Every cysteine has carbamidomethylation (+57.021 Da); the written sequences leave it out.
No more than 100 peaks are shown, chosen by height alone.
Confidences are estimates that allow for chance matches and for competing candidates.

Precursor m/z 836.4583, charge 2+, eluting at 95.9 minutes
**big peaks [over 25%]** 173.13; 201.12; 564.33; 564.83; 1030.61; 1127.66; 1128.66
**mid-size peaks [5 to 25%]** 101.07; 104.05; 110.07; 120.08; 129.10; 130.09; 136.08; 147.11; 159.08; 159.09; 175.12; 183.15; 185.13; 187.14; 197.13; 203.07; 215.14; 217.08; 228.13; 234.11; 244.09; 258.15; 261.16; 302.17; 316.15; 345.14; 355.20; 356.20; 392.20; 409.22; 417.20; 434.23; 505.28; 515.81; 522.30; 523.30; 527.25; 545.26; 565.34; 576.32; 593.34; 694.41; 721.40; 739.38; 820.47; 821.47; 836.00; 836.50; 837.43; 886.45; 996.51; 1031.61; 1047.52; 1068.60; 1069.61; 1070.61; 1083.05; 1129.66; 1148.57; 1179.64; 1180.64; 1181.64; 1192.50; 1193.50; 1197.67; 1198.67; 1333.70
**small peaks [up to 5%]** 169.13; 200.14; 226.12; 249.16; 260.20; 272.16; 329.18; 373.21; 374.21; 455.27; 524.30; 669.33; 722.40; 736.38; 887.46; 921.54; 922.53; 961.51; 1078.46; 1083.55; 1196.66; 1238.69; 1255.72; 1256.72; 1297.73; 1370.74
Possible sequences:
- SITDQPPLVQAIFSR	99%
Elemental formula: C75H122N20O23
Calculated monoisotopic mass: 1670.8992 Da
Matched intensity: 63%
Protein: Serine/threonine-protein phosphatase 6 regulatory ankyrin repeat subunit C (ANKRD52, Q8NB46)
Position in protein: 5-19
Species: Homo sapiens
Neutral mass: 1670.902 Da
Interpreted peaks: y1 at 175.12; y3 at 409.22; y4 at 522.30; y5 at 593.34; y6 at 721.40; y7 at 820.47; y9 at 1030.61; y9^2+ at 515.81; y10 at 1127.66; y10^2+ at 564.33; y11 at 1255.72; y12 at 1370.74; b2 at 201.12; b3 at 302.17; b4 at 417.20; b5 at 545.26; y3-NH3 at 392.20; y4-NH3 at 505.28; y5-NH3 at 576.32; y11-NH3 at 1238.69; b5-H2O at 527.25; a2 at 173.13; internal AI at 185.13; internal IT-CO at 187.14; internal IT-H2O at 197.13; internal VQ-CO at 200.14; internal IT at 215.14; internal TD at 217.08; internal QP at 226.12; internal VQ at 228.13; internal DQ at 244.09; internal TDQ at 345.14; Q immonium at 101.07; F immonium at 120.08; y10^2+ iso1 at 564.83; y10^2+ iso2 at 565.34; y6 iso1 at 722.40; y7 iso1 at 821.47; y9 iso1 at 1031.61; y10 iso1 at 1128.66; y10 iso2 at 1129.66; y11 iso1 at 1256.72

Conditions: Taxon: Homo sapiens. Recorded for this sample: material: bladder tissue; method: LC-MS/MS, Q Exactive HF. Fragmented using HCD.